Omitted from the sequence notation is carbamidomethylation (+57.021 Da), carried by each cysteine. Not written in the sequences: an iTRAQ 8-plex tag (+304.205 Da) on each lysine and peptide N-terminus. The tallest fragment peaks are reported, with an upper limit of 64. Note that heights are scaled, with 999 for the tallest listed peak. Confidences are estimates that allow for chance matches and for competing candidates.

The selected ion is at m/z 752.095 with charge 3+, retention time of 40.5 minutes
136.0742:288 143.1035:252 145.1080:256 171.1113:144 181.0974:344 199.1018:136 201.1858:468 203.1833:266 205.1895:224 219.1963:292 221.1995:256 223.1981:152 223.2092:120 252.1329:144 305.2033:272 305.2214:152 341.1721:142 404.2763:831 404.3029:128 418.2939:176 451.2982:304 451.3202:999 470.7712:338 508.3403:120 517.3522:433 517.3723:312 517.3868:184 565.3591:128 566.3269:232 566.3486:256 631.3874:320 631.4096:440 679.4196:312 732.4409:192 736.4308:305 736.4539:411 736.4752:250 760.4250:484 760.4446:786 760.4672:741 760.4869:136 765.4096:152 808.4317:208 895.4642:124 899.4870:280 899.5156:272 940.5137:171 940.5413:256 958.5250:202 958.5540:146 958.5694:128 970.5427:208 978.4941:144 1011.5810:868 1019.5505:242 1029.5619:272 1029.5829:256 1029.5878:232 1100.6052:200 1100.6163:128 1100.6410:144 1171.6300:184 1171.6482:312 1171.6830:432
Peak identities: y1 +K 451.32, y2 +D 566.35, y3 +L 679.42, y4 +G 736.45, y5 +Y 899.52, y6 +A 970.54, b1 +V 404.28, b2 +I 517.37, b3 +N 631.41, b4 +E 760.44, b6 +PT 958.55, b7 +A 1029.59, b8 +A 1100.62, b9 +A 1171.65, b6-18 940.54, b7-18 1011.58, immonium Y 136.07
ID: VINEPTAAALAYGLDK
Probability correct: 0.99
Close rivals: none
Modified residues: only the fixed ones
Chemical formula: C88[13C]14H168N24[15N]2O30
Backbone bonds with an ion: 14 of 15
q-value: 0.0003
Source protein: Stress-70 protein, mitochondrial (HSPA9, A0ABI7Z9Y6)

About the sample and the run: The analysed material came from Felis catus. Peptides were generated by digestion with trypsin. Note that the instrument was TripleTOF 5600.